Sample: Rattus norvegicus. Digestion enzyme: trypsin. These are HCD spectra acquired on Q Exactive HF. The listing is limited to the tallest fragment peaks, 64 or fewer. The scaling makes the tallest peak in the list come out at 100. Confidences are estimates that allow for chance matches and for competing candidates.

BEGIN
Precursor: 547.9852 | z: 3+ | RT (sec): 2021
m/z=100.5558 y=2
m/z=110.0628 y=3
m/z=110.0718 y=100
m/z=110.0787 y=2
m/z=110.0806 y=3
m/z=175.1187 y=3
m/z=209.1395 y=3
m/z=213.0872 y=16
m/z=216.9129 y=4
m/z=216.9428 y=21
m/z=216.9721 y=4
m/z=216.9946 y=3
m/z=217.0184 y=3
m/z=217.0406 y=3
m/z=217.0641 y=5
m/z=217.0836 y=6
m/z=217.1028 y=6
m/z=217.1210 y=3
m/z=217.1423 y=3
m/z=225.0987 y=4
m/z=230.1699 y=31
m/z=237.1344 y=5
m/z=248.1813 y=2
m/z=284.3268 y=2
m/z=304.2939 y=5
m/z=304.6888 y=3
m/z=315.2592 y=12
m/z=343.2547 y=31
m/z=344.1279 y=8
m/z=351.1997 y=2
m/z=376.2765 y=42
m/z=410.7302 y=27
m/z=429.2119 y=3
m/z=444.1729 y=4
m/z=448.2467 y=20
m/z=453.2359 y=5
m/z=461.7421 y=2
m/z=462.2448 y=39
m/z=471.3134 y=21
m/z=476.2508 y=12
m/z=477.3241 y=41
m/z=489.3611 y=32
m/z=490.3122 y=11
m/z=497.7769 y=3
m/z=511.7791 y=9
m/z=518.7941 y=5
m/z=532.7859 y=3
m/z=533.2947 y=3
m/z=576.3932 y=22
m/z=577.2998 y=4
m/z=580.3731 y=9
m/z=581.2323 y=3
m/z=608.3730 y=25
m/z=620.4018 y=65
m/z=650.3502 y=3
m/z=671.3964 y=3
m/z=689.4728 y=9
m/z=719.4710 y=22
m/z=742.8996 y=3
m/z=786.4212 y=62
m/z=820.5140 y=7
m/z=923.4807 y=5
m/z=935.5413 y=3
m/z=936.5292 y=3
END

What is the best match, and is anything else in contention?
{"(+229.16)-LPSGSDHVMLK(+229.16)": "99%"}

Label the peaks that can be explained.
110.0718 (imm H), 209.1395 (int HV-CO), 230.1699 (whole tag), 237.1344 (int HV), 315.2592 (a1), 343.2547 (b1), 376.2765 (y1), 444.1729 (int PSGSD), 453.2359 (b7-H2O(2+)), 462.2448 (b7(2+)), 489.3611 (y2), 511.7791 (b8(2+)), 577.2998 (b9(2+)), 581.2323 (int PSGSDH), 620.4018 (y3), 650.3502 (y10(2+)), 671.3964 (b5), 719.4710 (y4), 786.4212 (b6), 923.4807 (b7)

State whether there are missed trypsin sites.
No missed cleavages.

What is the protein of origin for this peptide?
Neural cell adhesion molecule 1 (Ncam1, P13596), residues 662 to 672.

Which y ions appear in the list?
y1, y2, y3, y4 and y10.